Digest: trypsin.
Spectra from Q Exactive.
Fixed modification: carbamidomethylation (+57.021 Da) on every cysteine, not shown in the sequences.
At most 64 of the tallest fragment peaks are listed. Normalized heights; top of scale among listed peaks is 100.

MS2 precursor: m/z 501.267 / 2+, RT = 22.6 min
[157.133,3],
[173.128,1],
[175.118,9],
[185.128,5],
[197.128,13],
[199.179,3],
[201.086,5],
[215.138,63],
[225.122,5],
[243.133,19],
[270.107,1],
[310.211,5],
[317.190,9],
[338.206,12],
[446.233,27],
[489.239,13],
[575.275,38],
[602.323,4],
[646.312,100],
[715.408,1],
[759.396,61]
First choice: EIIAEEAAR (0.99)
Chemical formula: C42H72N12O16
Monoisotopic mass: 1000.5189 Da
Intensity explained: 90%
Cleavages seen: 6 of 8
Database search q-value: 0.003
Neutral mass: 1000.519 Da
Order taken from the database: E1-I2
Ions assigned: 157.133 -> internal-IA-CO; 175.118 -> y1+; 185.128 -> internal-IA; 201.086 -> internal-AE; 215.138 -> a2+; 225.122 -> b2-H2O+; 243.133 -> b2+; 317.190 -> y3+; 338.206 -> b3-H2O+; 446.233 -> y4+; 575.275 -> y5+; 646.312 -> y6+; 759.396 -> y7+